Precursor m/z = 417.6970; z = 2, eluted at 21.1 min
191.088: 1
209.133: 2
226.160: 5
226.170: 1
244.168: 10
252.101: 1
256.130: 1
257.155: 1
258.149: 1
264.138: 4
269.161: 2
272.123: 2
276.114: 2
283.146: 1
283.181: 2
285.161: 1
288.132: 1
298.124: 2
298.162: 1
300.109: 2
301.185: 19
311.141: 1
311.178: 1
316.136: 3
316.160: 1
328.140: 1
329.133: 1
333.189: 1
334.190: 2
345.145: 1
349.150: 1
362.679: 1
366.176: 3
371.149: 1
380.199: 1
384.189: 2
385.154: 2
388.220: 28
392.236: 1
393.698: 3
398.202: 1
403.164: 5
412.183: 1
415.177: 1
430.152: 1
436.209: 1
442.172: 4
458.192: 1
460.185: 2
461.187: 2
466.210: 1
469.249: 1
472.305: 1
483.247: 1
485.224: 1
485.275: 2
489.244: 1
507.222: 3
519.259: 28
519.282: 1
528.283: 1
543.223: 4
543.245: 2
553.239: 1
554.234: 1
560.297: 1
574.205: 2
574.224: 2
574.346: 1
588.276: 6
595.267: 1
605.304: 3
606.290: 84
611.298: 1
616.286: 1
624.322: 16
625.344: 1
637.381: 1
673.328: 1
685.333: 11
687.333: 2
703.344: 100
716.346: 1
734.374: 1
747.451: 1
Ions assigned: 244.168 = y2+ | 301.185 = y3+ | 388.220 = y4+ | 519.259 = y5+ | 606.290 = y6+ | 703.344 = y7+ | 316.136 = b3+ | 588.276 = y6-H2O+ | 685.333 = y7-H2O+ | 298.124 = b3-H2O+ | 403.164 = internal PSMS | 460.185 = internal PSMSG
Best candidate: MPSMSGPK
Estimated confidence: 99%
Close rivals: n/a
Elemental formula: C34H59N9O11S2
Precursor mass error: +2.3 ppm
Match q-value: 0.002
Observed mass: 833.379 Da
Order not shown by the fragments: P7-K8

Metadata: Proteins were cut into peptides with trypsin. MS used: timsTOF Pro.